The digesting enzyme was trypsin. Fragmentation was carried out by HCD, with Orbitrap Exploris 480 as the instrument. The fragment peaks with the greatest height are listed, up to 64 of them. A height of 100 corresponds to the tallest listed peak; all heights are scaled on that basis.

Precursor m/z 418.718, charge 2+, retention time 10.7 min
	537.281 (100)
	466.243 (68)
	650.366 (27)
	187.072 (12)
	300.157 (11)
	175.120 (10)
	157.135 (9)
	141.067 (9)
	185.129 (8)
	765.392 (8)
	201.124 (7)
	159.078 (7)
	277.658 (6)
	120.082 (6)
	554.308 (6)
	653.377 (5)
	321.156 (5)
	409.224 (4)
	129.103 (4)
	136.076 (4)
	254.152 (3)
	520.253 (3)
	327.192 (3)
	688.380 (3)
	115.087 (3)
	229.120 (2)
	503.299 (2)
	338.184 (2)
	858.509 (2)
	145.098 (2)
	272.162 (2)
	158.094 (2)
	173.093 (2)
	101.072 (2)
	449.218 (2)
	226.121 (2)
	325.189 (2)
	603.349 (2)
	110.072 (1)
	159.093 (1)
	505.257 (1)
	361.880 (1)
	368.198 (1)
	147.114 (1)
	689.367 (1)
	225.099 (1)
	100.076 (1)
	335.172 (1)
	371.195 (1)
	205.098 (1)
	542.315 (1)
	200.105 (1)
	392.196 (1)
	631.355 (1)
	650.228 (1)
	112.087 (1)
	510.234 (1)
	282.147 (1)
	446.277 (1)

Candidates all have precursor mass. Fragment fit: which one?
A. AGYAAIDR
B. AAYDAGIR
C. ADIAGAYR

C, namely ADIAGAYR.

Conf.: firm
Peak identities: 175.120 [y1] | 338.184 [y2] | 409.224 [y3] | 466.243 [y4] | 537.281 [y5] | 650.366 [y6] | 765.392 [y7] | 187.072 [b2] | 300.157 [b3] | 371.195 [b4] | 158.094 [y1-NH3] | 321.156 [y2-NH3] | 392.196 [y3-NH3] | 449.218 [y4-NH3] | 520.253 [y5-NH3] | 282.147 [b3-H2O] | 159.078 [a2] | 272.162 [a3] | 157.135 [IA-CO internal] | 185.129 [IA internal] | 200.105 [AGA internal] | 201.124 [DI-CO internal] | 229.120 [DI internal] | 112.087 [immonium R-NH3] | 136.076 [immonium Y]